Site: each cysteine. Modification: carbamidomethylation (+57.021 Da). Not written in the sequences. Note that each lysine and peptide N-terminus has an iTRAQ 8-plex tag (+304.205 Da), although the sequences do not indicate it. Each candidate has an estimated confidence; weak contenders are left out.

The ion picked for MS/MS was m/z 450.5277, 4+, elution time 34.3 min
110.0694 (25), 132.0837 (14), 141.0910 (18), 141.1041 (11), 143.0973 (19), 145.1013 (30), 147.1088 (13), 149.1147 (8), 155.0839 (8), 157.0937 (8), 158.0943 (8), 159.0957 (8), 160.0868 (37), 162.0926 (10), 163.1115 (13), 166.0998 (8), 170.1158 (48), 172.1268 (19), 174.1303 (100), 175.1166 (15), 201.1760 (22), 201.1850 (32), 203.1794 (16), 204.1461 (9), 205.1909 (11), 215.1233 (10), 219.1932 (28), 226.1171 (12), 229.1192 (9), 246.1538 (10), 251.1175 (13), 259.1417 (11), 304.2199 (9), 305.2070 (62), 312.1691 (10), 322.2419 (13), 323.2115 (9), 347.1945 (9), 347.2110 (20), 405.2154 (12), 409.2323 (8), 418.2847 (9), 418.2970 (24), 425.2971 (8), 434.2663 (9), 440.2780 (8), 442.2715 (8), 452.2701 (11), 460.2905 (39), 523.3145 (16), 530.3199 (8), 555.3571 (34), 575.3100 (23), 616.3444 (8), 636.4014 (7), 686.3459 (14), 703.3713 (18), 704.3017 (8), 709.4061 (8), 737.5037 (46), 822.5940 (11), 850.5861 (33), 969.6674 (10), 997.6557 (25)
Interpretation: KLFVQDLATR [0.99]
Elemental formula: C68[13C]14H139N21[15N]2O21; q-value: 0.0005; Protein: Kinesin-1 heavy chain (Kif5b, Q61768); Position in protein: 801-810; Measured neutral mass: 1798.082 Da
Peak annotations:
mz,ion
175.1166,y1
347.1945,y3
460.2905,y4
575.3100,y5
703.3713,y6
737.5037,b1
850.5861,b2
997.6557,b3
158.0943,y1-17
259.1417,y2-17
442.2715,y4-18
686.3459,y6-17
822.5940,a2
969.6674,a3
305.2070,intact tag

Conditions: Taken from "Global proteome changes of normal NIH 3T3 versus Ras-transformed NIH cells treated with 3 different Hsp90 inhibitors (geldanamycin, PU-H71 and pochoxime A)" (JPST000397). Sample source (organism): Mus musculus. Experimental condition: material: cultured fibroblast cells; time: 24 h treatment; medium: DMEM with 10% fetal bovine serum; mixed in run: normal NIH-3T3 and Ras-transformed NIH-3T3 cells treated with vehicle (DMSO), geldanamycin, PU-H71 or pochoxime A. Proteins were subjected to digestion with trypsin. The peptides were measured on TripleTOF 5600.